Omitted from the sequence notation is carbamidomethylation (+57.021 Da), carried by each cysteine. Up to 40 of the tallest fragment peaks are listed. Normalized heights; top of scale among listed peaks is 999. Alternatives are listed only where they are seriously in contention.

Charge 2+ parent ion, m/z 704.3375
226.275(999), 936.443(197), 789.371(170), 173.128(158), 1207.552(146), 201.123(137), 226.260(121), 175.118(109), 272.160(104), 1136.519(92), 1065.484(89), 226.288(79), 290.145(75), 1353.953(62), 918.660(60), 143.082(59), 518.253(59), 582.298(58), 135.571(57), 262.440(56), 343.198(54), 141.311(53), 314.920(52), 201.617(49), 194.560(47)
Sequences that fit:
1. SLAAEFGVDLDDR: 0.99
Elemental formula: C60H94N16O23
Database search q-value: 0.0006
From protein: Dolichyl-diphosphooligosaccharide--protein glycosyltransferase 48 kDa subunit (CHLRE_14g614100v5, A0A2K3CXI7)
Location: 117-129
Order not shown by the fragments: S1-L2, G7-D9, L10-D11
Assignments:
- 936.443: y(8)
- 789.371: y(7)
- 173.128: a(2)
- 1207.552: y(11)
- 201.123: b(2)
- 175.118: y(1)
- 272.160: b(3)
- 1136.519: y(10)
- 1065.484: y(9)
- 290.145: y(2)
- 143.082: internal AA
- 518.253: y(4)
- 343.198: b(4)

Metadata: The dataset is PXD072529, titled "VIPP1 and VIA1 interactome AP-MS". Species in the dataset: Synechocystis sp. PCC 6803 and Chlamydomonas reinhardtii. The sample: extract: co-immunoprecipitation eluate, in-gel trypsin digest. Enzyme: trypsin. The peptide ions were fragmented by HCD.